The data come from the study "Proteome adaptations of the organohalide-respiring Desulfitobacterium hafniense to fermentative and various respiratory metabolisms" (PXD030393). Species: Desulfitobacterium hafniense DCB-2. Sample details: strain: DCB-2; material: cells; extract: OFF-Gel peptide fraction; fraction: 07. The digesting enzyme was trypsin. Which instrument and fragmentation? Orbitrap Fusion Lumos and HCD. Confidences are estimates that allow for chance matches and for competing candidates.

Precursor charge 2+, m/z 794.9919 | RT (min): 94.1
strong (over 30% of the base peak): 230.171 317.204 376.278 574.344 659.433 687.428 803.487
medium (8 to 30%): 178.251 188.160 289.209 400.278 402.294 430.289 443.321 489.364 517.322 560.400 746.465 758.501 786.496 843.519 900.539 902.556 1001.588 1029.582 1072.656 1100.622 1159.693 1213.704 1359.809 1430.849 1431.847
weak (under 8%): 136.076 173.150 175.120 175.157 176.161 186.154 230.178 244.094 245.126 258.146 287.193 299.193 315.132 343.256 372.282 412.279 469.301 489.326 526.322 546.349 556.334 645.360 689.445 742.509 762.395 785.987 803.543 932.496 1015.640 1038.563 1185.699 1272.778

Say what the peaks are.
y1: 376.278
y2: 489.364
y3: 560.400
y4: 689.445
y5: 746.465
y6: 803.487
y7: 902.556
y8: 1015.640
y9: 1072.656
y10: 1159.693
y11: 1272.778
b1: 317.204
b2: 430.289
b3: 517.322
b4: 574.344
b5: 687.428
b6: 786.496
b7: 843.519
b8: 900.539
b9: 1029.582
b10: 1100.622
b11: 1213.704
b2-H2O: 412.279
b4-H2O: 556.334
a1: 289.209
a2: 402.294
a3: 489.326
a4: 546.349
a5: 659.433
a6: 758.501
a9: 1001.588
prec-H2O++: 785.987
int GGE: 244.094
int LSG: 258.146
int GGEA: 315.132
cleaved tag: 230.171

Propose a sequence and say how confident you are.
* [+229.1629]-SLSGLVGGEALK[+229.1629], 99%

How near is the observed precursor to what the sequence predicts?
The theoretical m/z is 794.9874, which gives an error of +5.7 ppm.

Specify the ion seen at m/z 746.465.
At m/z 746.465 the ion is y5, which denotes the last 5 residues (GEALK), charge 1+.

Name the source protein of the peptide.
L-serine dehydratase (Dhaf_3835, B8FS63), residues 62 to 73.

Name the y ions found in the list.
y1, y2, y3, y4, y5, y6, y7, y8, y9, y10 and y11.